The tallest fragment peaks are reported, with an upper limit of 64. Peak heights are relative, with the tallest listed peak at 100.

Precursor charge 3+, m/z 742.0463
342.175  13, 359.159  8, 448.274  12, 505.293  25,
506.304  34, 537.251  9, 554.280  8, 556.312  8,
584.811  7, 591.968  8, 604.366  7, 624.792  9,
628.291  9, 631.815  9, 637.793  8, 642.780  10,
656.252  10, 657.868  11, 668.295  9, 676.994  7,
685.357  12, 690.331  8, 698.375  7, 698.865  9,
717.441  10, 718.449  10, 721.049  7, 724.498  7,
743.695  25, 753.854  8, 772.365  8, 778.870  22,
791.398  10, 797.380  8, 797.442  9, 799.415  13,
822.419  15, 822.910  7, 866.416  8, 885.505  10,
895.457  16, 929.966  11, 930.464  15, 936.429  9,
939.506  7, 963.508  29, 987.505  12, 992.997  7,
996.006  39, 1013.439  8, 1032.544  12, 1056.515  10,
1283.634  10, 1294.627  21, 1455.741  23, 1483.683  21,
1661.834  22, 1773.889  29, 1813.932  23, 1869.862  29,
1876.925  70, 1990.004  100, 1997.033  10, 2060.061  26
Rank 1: YALSQM[Oxidation]THTTDLEIVGLSTK
Chance of being right: 0.90
Other candidates: none
Modifications: oxidation on M6
Molecular formula: C96H158N24O34S
Precursor mass error: +3.5 ppm
Matched intensity: 34%
Cleavages seen: 8 of 19
Stretches of unproven order: Y1-A2, M6-E13, L17-K20
Annotated peaks:
- 448.274: y4
- 505.293: y5
- 604.366: y6
- 717.441: y7
- 1661.834: y15
- 895.457: y16++
- 1876.925: y17
- 1990.004: y18
- 698.375: y13-H2O++
- 698.865: y13-NH3++
- 822.419: y15-H2O++
- 822.910: y15-NH3++
- 929.966: y17-H2O++
- 930.464: y17-NH3++
- 1997.033: y19-CH4SO

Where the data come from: Digestion enzyme: trypsin. Analysis was carried out on timsTOF Pro.